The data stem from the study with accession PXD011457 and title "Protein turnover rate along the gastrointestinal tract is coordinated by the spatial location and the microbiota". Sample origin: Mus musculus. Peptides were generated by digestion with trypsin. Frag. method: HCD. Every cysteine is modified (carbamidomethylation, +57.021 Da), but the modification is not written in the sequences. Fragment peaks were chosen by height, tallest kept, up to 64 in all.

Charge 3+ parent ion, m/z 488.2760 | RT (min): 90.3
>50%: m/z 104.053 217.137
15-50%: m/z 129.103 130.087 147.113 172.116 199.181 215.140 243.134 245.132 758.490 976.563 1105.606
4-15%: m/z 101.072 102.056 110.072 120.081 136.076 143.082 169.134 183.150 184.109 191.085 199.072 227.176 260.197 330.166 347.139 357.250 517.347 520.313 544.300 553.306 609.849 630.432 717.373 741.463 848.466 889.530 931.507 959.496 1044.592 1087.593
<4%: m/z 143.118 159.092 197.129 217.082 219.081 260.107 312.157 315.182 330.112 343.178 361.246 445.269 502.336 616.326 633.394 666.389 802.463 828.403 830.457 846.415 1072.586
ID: MLLESMQIRTIK (0.99)
Modified residues: none
Chemical formula: C63H115N17O18S2
Theoretical neutral mass: 1461.8047 Da
Bond coverage: 11 of 11
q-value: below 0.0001
Fragment ions: y1 (147.113), y2 (260.197), y3 (361.246), y4 (517.347), y5 (630.432), y6 (758.490), y7 (889.530), y7 2+ (445.269), y8 (976.563), y9 (1105.606), y9 2+ (553.306), y10 2+ (609.849), y11 2+ (666.389), b2 (245.132), y1-H2O (129.103), y1-NH3 (130.087), y6-NH3 (741.463), y9-H2O (1087.593), y9-H2O 2+ (544.300), a2 (217.137), SM-CO internal (191.085), TI-H2O internal (197.129), ES-H2O internal (199.072), LL-CO internal (199.181), TI internal (215.140), ES internal (217.082), SM internal (219.081), LL internal (227.176), LE internal (243.134), MQ internal (260.107), LES-H2O internal (312.157), LES internal (330.166), SMQ internal (347.139), immonium Q (101.072), immonium E (102.056), immonium M (104.053)